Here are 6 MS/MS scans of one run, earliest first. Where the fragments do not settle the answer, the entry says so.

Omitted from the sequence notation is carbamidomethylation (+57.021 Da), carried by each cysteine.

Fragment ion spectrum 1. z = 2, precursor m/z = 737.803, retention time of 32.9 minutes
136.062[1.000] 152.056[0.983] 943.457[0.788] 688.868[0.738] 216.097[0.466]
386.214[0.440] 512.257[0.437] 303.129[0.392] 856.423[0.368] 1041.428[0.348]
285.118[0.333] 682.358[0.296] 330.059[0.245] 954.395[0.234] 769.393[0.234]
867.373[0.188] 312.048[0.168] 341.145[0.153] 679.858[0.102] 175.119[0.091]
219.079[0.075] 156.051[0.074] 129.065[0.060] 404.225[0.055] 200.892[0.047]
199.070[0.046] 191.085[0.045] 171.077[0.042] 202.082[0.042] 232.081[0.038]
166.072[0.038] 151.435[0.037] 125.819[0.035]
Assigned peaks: y1 at 175.12; y3 at 386.21; y8 at 867.37; y9 at 954.40; y10 at 1041.43; b2 at 216.10; b3 at 303.13; y5-H3PO4 at 512.26; y7-H3PO4 at 682.36; y8-H3PO4 at 769.39; y9-H3PO4 at 856.42; y10-H3PO4 at 943.46; b2-NH3 at 199.07; b3-H2O at 285.12; internal SM-CO at 191.09; internal NS at 202.08; internal SM at 219.08
Sequence: TNSMSSSGLGS[Phospho]PNR
ID confidence: 99%
Not ruled out: none found
Protein's organism: Homo sapiens
Order taken from the database: T1-N2, S7-S11, P12-N13

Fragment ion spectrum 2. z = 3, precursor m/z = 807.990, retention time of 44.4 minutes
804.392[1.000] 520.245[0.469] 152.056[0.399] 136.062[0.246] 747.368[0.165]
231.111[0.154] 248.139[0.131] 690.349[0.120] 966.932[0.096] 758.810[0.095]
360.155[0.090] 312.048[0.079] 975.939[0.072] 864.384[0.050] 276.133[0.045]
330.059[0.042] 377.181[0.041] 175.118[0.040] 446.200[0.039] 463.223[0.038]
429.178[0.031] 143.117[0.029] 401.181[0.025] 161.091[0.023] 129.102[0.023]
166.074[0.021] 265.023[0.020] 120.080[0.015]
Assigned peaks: y1 at 175.12; y5 at 463.22; y6 at 520.25; y8 at 690.35; y9 at 747.37; y10 at 804.39; b2 at 276.13; b3 at 377.18; b3-NH3 at 360.16; b4-H2O at 446.20; a2 at 248.14; imm. F at 120.08
Sequence: QFTSSS[Phospho]SMKGS[Phospho]CGIGGGIGGGSSR
ID confidence: 10%
Not ruled out: QFTSSSS[Phospho]MKGS[Phospho]CGIGGGIGGGSSR [10%]; QFTSSS[Phospho]S[Phospho]MKGSCGIGGGIGGGSSR [10%]; QFTSS[Phospho]SSMKGS[Phospho]CGIGGGIGGGSSR [10%]

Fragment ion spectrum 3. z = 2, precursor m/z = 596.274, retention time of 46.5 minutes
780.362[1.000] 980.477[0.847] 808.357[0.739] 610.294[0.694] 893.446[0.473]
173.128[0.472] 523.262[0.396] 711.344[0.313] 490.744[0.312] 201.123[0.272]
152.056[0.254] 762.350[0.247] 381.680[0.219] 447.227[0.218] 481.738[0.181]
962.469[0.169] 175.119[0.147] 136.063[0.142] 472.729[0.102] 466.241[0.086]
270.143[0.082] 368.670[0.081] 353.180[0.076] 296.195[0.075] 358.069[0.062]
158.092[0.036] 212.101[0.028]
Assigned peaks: y1 at 175.12; y4 at 466.24; y5 at 523.26; y6 at 610.29; y7 at 711.34; b2 at 201.12; y1-NH3 at 158.09; y8-H3PO4 at 780.36; y9-H3PO4 at 893.45; y9-H3PO4++ at 447.23; y10-H3PO4 at 980.48; y10-H3PO4++ at 490.74; b3-H2O at 296.20; a2 at 173.13
Sequence: ISIS[Phospho]TSGGSFR
ID confidence: 99%
Not ruled out: none found
Protein's organism: Homo sapiens
Order taken from the database: I1-S2, I3-S4, G8-F10

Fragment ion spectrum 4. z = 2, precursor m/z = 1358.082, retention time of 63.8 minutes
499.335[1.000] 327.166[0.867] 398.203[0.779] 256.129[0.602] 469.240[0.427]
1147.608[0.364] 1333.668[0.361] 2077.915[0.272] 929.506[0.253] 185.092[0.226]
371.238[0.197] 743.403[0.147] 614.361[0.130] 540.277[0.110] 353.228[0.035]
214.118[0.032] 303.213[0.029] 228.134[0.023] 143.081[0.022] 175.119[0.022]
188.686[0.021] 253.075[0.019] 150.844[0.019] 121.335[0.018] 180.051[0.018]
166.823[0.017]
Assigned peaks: y2 at 303.21; y4 at 499.34; y5 at 614.36; y6 at 743.40; y8 at 929.51; y10 at 1147.61; y12 at 1333.67; b2 at 185.09; b3 at 256.13; b4 at 327.17; b5 at 398.20; b6 at 469.24; b7 at 540.28; y19-H3PO4 at 2077.92; a3 at 228.13; internal AA at 143.08; internal AAA at 214.12; internal PVR at 353.23
Sequence: [Acetyl]-AAAAAAAGDS[Phospho]DSWDADAFSVEDPVRK
ID confidence: 50%
Not ruled out: [Acetyl]-AAAAAAAGDSDS[Phospho]WDADAFSVEDPVRK [45%]
Protein's organism: Homo sapiens

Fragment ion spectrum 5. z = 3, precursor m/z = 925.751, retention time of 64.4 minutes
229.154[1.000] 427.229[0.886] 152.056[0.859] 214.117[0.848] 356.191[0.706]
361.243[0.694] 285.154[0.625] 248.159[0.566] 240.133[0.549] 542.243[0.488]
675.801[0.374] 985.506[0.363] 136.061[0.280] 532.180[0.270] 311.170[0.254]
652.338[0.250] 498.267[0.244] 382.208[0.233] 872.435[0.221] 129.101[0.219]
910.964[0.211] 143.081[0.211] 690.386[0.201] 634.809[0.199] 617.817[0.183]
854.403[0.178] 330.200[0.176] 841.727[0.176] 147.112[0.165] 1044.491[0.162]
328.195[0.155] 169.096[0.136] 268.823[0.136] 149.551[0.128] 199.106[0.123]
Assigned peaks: y1 at 147.11; y2 at 248.16; y3 at 361.24; b2 at 143.08; b3 at 214.12; b4 at 285.15; b5 at 356.19; b6 at 427.23; b7 at 498.27; b12 at 985.51; y1-H2O at 129.10; b9-H2O at 652.34; a5 at 328.20; internal AP at 169.10; internal PT at 199.11; internal AAP at 240.13
Sequence: AAAAAAAATMALAAPSS[Phospho]PTPES[Phospho]PTM[Oxidation]LTK
ID confidence: 25%
Not ruled out: AAAAAAAATMALAAPSSPT[Phospho]PES[Phospho]PTM[Oxidation]LTK [25%]; AAAAAAAATMALAAPS[Phospho]SPTPES[Phospho]PTM[Oxidation]LTK [10%]; AAAAAAAATMALAAPSS[Phospho]PT[Phospho]PESPTM[Oxidation]LTK [10%]

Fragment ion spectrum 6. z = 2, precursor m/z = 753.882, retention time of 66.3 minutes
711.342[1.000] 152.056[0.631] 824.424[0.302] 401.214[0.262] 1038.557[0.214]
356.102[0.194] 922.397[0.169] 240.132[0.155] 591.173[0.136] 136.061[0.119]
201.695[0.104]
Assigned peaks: y5 at 711.34; y6 at 824.42
Sequence: DLKPDNILIT[Phospho]ER
ID confidence: 60%
Not ruled out: none found

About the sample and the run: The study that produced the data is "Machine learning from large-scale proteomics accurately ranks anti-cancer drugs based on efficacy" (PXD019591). Derived from Homo sapiens. Recorded for this sample: material: cancer cell line. Digested with trypsin. Note that the instrument was Q Exactive Plus.